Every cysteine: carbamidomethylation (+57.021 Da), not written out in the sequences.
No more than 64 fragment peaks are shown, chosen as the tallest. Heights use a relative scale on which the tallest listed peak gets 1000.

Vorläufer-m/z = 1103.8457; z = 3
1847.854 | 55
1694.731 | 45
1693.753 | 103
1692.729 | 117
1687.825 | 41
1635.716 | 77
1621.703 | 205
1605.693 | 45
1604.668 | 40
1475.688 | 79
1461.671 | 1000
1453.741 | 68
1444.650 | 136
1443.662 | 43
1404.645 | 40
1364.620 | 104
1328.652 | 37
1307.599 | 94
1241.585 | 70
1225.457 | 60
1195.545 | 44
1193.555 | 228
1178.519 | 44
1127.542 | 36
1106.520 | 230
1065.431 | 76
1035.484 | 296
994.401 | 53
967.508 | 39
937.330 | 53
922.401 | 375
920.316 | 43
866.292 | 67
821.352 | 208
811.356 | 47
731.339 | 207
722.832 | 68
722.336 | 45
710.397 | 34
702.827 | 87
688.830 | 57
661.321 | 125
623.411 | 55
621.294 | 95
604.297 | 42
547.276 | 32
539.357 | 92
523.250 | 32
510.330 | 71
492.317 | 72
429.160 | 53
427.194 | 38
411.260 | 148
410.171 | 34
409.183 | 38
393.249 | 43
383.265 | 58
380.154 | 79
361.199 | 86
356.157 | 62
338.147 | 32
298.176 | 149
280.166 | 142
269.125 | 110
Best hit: GHMNPFKANFPYAGATPGTHDMYEVGDLSGK - 0.25; NSHAAGTGTESVQLGCSDIASDAHISKRM(ox)HR - 0.15; none of these - 0.60
Different peptides fit this precursor.
Ions assigned, assuming the first:
| m/z | ion |
|---|---|
| 621.294 | b11++ |
| 702.827 | b12++ |
| 1106.520 | b21++ |
| 1195.545 | y11-H2O |
| 1241.585 | b11 |
| 1404.645 | b12 |
| 1444.650 | b27-H2O++ |
| 1475.688 | b13 |
| 1605.693 | y15 |

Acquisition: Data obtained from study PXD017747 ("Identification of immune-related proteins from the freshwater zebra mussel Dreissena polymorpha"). Taxon: Dreissena polymorpha. Enzyme used for proteolysis: trypsin. What were the spectra measured on? Q Exactive HF.